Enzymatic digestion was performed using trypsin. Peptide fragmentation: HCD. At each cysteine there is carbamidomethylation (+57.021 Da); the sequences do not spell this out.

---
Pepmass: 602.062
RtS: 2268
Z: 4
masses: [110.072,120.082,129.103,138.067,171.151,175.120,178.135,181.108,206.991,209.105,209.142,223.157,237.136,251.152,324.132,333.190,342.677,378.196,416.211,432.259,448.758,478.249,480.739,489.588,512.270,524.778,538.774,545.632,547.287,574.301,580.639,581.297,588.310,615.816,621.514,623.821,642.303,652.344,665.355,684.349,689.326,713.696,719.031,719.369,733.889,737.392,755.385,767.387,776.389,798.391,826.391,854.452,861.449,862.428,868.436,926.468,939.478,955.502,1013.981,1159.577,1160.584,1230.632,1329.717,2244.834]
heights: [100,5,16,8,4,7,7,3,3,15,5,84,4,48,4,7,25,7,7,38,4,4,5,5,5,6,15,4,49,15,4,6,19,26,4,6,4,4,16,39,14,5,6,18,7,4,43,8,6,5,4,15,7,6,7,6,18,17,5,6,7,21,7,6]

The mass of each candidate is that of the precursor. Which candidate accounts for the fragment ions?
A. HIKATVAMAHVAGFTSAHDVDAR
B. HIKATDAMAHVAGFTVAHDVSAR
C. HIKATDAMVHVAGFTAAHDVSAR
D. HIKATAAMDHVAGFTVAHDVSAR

Option: B; peptide: HIKATDAMAHVAGFTVAHDVSAR. Count the b and y ions that match: 4 for A, 31 for B, 14 for C and 29 for D.

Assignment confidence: 0.99
Matched peaks: imm(H) at 110.072; imm(F) at 120.082; y1 at 175.120; int AH-CO at 181.108; int AH at 209.105; int HV-CO at 209.142; a2 at 223.157; int HV at 237.136; b2 at 251.152; int AHD at 324.132; y3 at 333.190; y6++ at 342.677; y7++ at 378.196; b12+++ at 416.211; y4 at 432.259; y9++ at 478.249; y14+++ at 489.588; b10++ at 538.774; y5 at 547.287; y17+++ at 580.639; b11++ at 588.310; y12++ at 615.816; b12++ at 623.821; b13++ at 652.344; y13++ at 665.355; y6 at 684.349; y21+++ at 719.031; y14++ at 733.889; b7 at 737.392; y7 at 755.385; b15-H2O++ at 767.387; b15++ at 776.389; y16-NH3++ at 826.391; y8 at 854.452; b17++ at 861.449; b8 at 868.436; b9 at 939.478; y9 at 955.502; y20++ at 1013.981; y11 at 1159.577; y11 isotope at 1160.584; y12 at 1230.632; y13 at 1329.717